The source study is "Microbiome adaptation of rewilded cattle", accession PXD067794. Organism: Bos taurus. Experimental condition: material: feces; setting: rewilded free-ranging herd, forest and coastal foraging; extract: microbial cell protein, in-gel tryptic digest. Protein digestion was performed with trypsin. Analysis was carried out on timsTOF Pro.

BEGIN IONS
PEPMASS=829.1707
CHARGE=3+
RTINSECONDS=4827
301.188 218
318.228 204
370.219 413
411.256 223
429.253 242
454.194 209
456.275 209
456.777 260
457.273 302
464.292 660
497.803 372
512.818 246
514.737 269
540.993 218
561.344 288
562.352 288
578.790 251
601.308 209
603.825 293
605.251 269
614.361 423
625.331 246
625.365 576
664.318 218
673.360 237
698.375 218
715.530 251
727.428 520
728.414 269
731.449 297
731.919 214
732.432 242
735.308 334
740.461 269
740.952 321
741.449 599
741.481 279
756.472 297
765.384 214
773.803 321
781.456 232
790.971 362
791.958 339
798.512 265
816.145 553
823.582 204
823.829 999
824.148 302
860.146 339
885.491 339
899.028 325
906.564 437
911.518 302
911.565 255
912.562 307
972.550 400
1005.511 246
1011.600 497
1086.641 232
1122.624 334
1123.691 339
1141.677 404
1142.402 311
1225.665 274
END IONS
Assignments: [(464.292, "y4"), (625.365, "y11 2+"), (731.449, "y13 2+ +VL"), (370.219, "b3 +VNR"), (727.428, "b6 +PFL"), (456.275, "b8 2+ +IA"), (512.818, "b9 2+ +I"), (1123.691, "b10 +V"), (562.352, "b10 2+"), (740.461, "b13 2+ +LKD"), (790.971, "b14 2+ +T"), (1011.600, "b18 2+"), (1141.677, "b20 2+ +FL")]
Possible peptides:
#1 VNRPFLIAIVLKDTQSIIFLGK (confidence 0.90)
Formula: C118H197N29O29 | Theoretical neutral mass: 2484.4832 Da | Order not shown by the fragments: V1-R3, P4-L6, I7-A8, K12-D13, Q15-I18, F19-L20, G21-K22